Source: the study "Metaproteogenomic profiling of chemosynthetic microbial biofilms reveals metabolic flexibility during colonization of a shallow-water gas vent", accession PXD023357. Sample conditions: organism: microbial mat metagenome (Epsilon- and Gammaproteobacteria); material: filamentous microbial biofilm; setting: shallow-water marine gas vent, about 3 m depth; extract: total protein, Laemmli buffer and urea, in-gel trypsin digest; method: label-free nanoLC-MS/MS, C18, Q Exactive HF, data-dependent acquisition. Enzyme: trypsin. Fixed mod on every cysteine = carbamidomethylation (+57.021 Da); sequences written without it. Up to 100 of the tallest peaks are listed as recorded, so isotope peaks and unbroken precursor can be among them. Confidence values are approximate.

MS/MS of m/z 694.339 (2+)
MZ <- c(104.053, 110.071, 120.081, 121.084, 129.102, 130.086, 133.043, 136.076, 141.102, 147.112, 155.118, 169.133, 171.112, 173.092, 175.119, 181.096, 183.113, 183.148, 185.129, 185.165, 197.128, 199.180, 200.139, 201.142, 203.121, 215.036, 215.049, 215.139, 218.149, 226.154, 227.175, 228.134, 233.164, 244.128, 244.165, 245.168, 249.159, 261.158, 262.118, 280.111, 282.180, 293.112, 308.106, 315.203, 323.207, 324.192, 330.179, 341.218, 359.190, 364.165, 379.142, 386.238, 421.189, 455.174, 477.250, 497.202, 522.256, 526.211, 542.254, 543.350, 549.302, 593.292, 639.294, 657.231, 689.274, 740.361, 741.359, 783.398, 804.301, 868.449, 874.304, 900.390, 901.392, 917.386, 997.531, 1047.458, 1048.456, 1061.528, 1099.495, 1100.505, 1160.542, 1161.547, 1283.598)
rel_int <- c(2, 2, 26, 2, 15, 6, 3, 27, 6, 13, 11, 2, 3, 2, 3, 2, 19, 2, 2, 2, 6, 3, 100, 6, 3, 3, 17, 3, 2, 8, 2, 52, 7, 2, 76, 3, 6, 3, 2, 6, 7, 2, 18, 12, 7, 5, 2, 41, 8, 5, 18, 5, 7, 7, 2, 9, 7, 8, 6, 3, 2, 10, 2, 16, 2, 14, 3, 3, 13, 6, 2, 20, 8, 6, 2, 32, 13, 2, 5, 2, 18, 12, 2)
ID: NLLFCFAYDPK
Match probability: 0.99
Competing matches: nothing close
Theoretical neutral mass: 1386.6642 Da
Intensity explained: 75%
Backbone bonds with an ion: 9 of 10
Order taken from the database: N1-L2
Fragment annotation: 120.081 (Imm-F), 121.084 (Imm-F M+1), 129.102 (y1-H2O), 130.086 (y1-NH3), 133.043 (Imm-C(cam)), 136.076 (Imm-Y), 147.112 (y1), 199.180 (internal LL-CO), 200.139 (a2), 201.142 (a2 M+1), 226.154 (y2-H2O), 227.175 (internal LL), 228.134 (b2), 233.164 (internal LF-CO), 244.165 (y2), 245.168 (y2 M+1), 261.158 (internal LF), 280.111 (internal FC-CO), 308.106 (internal FC), 323.207 (b3-H2O), 324.192 (b3-NH3), 341.218 (b3), 359.190 (y3), 379.142 (internal CFA), 421.189 (internal LFC), 455.174 (internal FCF), 497.202 (internal FAYD), 522.256 (y4), 526.211 (internal FCFA), 593.292 (y5), 740.361 (y6), 741.359 (y6 M+1), 900.390 (y7), 901.392 (y7 M+1), 1047.458 (y8), 1048.456 (y8 M+1), 1160.542 (y9), 1161.547 (y9 M+1)